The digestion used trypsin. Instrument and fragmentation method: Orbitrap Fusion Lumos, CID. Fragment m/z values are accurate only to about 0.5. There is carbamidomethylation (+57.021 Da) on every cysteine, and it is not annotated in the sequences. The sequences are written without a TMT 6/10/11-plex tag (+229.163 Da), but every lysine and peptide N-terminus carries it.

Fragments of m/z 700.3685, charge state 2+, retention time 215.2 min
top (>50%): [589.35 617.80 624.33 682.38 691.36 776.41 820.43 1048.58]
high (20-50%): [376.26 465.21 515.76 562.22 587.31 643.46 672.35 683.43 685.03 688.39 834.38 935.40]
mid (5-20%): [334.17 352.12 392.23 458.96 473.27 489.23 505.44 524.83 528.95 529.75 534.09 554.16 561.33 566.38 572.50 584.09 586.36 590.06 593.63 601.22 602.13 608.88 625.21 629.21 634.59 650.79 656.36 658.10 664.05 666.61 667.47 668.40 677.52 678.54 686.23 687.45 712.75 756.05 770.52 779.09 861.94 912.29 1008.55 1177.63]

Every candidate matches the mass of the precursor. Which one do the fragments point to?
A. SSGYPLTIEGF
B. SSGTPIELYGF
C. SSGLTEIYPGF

The answer is A, SSGYPLTIEGF. The b and y ions that match come to 9 for A, 2 for B and 1 for C.

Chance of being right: 99%
Assignments:
  352.12 y3
  465.21 y4
  566.38 y5
  776.41 y7
  624.33 b4
  834.38 b6
  935.40 b7
  1048.58 b8
  1177.63 b9
  334.17 y3-H2O
  376.26 a2
  691.36 precursor-H2O++
  625.21 b4 iso1